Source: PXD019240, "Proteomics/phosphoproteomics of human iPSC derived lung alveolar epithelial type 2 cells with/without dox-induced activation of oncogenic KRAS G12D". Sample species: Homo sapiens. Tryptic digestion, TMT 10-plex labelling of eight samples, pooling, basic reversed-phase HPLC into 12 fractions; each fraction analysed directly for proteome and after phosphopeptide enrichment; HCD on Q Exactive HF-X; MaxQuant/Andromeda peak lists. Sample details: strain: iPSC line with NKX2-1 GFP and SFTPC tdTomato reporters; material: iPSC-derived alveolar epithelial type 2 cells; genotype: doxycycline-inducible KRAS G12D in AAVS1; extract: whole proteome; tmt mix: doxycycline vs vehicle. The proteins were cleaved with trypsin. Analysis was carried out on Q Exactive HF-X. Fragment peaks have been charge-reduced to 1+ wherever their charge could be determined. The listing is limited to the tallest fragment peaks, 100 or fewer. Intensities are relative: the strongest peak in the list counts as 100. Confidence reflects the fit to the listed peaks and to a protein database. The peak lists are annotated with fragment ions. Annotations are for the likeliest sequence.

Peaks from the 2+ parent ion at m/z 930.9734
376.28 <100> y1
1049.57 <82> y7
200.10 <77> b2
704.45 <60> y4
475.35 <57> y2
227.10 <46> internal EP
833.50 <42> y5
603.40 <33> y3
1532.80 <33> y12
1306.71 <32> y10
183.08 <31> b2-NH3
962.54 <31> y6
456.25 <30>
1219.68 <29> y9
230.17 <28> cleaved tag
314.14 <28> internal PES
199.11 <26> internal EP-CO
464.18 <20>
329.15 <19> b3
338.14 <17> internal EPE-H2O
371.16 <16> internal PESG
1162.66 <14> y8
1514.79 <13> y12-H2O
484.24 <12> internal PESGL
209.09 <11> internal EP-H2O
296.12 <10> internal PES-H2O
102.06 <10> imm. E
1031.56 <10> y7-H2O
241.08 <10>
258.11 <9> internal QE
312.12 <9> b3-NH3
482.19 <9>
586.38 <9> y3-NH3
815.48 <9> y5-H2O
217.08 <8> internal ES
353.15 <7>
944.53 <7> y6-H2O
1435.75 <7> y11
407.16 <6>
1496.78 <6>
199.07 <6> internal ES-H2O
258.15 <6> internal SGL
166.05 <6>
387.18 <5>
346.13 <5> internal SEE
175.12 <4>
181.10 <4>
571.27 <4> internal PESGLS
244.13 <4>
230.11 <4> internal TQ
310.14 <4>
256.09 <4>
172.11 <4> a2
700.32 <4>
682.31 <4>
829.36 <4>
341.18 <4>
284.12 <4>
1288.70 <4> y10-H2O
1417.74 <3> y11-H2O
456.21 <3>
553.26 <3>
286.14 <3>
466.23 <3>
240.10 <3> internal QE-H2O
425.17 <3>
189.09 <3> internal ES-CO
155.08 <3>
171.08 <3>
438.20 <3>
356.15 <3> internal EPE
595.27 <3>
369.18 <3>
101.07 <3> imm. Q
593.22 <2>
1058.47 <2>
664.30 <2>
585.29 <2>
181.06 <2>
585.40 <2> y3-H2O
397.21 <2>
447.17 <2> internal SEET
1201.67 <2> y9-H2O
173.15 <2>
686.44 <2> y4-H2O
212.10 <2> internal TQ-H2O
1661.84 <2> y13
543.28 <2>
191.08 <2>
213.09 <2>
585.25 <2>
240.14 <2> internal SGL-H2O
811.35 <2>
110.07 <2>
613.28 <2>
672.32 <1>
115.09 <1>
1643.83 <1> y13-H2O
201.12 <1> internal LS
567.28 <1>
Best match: AQEPESGLSEETQVK(tmt) (0.99)
Mods: a TMT 6/10/11-plex tag on K15; Molecular formula: C75[13C]4H130N19[15N]O31; Calculated monoisotopic mass: 1859.9315 Da; Precursor error: +0.4 ppm; Protein match: DNA-dependent protein kinase catalytic subunit (PRKDC, P78527); Residues: 4091-4105; Precursor neutral mass: 1859.932 Da